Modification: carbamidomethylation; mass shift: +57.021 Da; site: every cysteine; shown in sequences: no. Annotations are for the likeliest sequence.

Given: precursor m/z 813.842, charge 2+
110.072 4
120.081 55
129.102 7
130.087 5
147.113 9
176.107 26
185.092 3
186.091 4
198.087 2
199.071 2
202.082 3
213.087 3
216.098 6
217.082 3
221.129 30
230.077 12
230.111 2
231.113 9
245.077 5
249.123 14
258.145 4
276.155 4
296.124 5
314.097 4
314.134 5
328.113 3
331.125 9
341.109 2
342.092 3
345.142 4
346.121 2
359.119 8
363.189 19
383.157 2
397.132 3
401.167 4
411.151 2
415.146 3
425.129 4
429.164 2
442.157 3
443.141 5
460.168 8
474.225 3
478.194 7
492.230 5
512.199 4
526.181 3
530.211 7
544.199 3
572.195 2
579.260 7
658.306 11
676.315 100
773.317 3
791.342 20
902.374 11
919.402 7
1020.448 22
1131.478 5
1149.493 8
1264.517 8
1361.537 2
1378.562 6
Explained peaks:
- y1 +K, 147.113
- y2 +E, 276.155
- y3 +S, 363.189
- y4 +E, 492.230
- y5 +S, 579.260
- y6 +P, 676.315
- y7 +D, 791.342
- y8 +Q, 919.402
- y9 +T, 1020.448
- y10 +E, 1149.493
- y12 +ND, 1378.562
- b2 +FT, 249.123
- b4 +ND, 478.194
- y1-H2O, 129.102
- y1-NH3, 130.087
- y2-H2O, 258.145
- y4-H2O, 474.225
- y6-H2O, 658.306
- y8-NH3, 902.374
- y10-H2O, 1131.478
- y12-NH3, 1361.537
- b2-H2O, 231.113
- a2, 221.129
- internal PS, 185.092
- internal TN-H2O, 198.087
- internal SE-H2O, 199.071
- internal ND-CO, 202.082
- internal DP, 213.087
- internal TN, 216.098
- internal SE, 217.082
- internal ND, 230.077
- internal DE, 245.077
- internal PSE-H2O, 296.124
- internal PSE, 314.134
- internal TND, 331.125
- internal NDE-H2O, 341.109
- internal TQD, 345.142
- internal NDE, 359.119
- internal PSES, 401.167
- internal DPSE, 429.164
- internal TNDE, 460.168
- internal PSESE, 530.211
- F immonium, 120.081
Best match: FTNDETQDPSESEK (99%)
Chemical formula: C66H99N17O31
Share of listed intensity explained: 83%
Backbone bonds with an ion: 11 of 13
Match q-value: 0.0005
Cleavage: one end was not made by the enzyme

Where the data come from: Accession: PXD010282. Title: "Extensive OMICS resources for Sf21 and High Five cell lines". Species in the dataset: Spodoptera frugiperda and Trichoplusia ni. The digest was prepared with trypsin. Multiply charged fragments may be listed at their singly charged m/z, since the data were charge-deconvoluted.